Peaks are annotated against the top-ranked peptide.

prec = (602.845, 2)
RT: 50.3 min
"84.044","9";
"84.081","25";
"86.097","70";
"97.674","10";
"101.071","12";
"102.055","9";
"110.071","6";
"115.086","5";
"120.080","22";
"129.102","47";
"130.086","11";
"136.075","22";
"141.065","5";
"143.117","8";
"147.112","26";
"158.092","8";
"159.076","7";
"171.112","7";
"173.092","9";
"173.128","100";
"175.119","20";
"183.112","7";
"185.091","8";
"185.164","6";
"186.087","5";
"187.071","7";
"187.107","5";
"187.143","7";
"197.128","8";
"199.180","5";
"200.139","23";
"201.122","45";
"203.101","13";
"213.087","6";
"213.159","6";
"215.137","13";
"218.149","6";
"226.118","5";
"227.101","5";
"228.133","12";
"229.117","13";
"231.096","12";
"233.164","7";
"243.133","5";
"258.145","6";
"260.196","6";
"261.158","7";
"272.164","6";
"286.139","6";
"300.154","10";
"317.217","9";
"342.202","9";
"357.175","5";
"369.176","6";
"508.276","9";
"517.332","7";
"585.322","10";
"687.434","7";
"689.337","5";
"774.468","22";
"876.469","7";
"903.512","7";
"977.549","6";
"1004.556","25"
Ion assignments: y1 (147.112) | y2 (218.149) | y3 (317.217) | y5 (517.332) | y7 (687.434) | y8 (774.468) | y9 (903.512) | y10 (1004.556) | b2 (201.122) | y1-18 (129.102) | y1-17 (130.086) | y2-18 (200.139) | b2-18 (183.112) | a2 (173.128) | int. GI-28 (143.117) | int. GI (171.112) | int. IT-28 (187.143) | int. IT-18 (197.128) | int. TE-28 (203.101) | int. TE-18 (213.087) | int. IT (215.137) | int. TE (231.096) | int. SGI (258.145) | immonium E-18 (84.044) | immonium K-17 (84.081) | immonium L/I (86.097) | immonium E (102.055)
Sequences that fit:
#1 TVTESGITVVAK (confidence 99%)
Molecular formula: C52H93N13O19 | Matched intensity: 64% | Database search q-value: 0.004 | Termini: one end was not made by the enzyme | Stretches of unproven order: T1-V2, G6-I7, T8-V9

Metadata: Cleavage enzyme: trypsin. Data were collected with HCD fragmentation on Q Exactive Plus.